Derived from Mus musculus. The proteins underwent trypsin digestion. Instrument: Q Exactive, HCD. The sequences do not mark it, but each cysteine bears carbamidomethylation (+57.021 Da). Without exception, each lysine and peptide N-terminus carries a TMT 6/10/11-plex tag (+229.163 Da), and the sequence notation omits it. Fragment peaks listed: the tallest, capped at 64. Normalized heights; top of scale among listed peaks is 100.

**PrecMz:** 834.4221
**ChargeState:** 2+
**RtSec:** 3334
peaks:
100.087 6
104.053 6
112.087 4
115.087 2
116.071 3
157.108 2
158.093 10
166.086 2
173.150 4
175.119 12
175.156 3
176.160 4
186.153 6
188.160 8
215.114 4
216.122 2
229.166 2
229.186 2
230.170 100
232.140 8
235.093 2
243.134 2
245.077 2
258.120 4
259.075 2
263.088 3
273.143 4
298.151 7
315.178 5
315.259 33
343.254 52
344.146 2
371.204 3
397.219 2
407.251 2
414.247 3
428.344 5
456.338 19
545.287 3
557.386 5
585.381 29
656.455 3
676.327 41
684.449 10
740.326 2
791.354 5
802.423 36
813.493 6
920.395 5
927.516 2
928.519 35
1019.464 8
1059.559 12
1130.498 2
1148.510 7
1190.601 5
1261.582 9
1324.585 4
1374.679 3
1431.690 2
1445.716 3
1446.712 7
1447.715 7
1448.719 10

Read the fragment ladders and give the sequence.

The precursor appears at m/z 834.4221 with charge 2+; its neutral mass is 1666.830 Da.

y ladder from the C-terminus, baseline water + proton = 19.018:
y1 175.119: +156.101 = R
y2 232.140: +57.021 = G
y? 740.326: +508.186 = a gap of unknown composition
End of the y ladder to MH+: 927.51 = a gap of unknown composition

b ladder, starting at 1.007 for a proton, read from the N-terminus:
b1 343.254: +342.247 = L/I with the terminal +229.16
b2 456.338: +113.084 = L/I
b3 585.381: +129.043 = E
b4 684.449: +99.068 = V
b5 813.493: +129.044 = E
b6 928.519: +115.026 = D
b7 1059.559: +131.040 = M
b8 1190.601: +131.042 = M

Across the two ladders, b 1190.601 to the complement of y 232.140: 246.10 = a gap consistent with M(+15.99) + V

These singly charged ions give only part of the sequence: LLEVEDMM[246.10 Da]GR. L stands for leucine or isoleucine, which have the same mass.

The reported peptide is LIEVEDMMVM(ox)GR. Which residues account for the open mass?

246.10: VM(ox), 246.104 by calculation
Its calculated mass is 1666.830 Da, and the precursor gives 1666.830.

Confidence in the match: 0.85
Close rivals: LIEVEDMM(ox)VMGR 0.10
Matched peaks (top candidate):
mz,ion
104.053,immonium M
112.087,immonium R-NH3
157.108,y1-H2O+
158.093,y1-NH3+
175.119,y1+
215.114,y2-NH3+
230.170,cleaved tag
232.140,y2+
235.093,internal MM-CO
243.134,internal IE
245.077,internal ED
263.088,internal MM
315.178,y3-CH4SO+
315.259,a1+
343.254,b1+
344.146,internal VED
414.247,y4-CH4SO+
428.344,a2+
456.338,b2+
545.287,y5-CH4SO+
557.386,a3+
585.381,b3+
656.455,a4+
676.327,y6-CH4SO+
684.449,b4+
740.326,y6+
791.354,y7-CH4SO+
802.423,prec-CH4SO++
813.493,b5+
920.395,y8-CH4SO+
928.519,b6+
1019.464,y9-CH4SO+
1059.559,b7+
1148.510,y10-CH4SO+
1190.601,b8+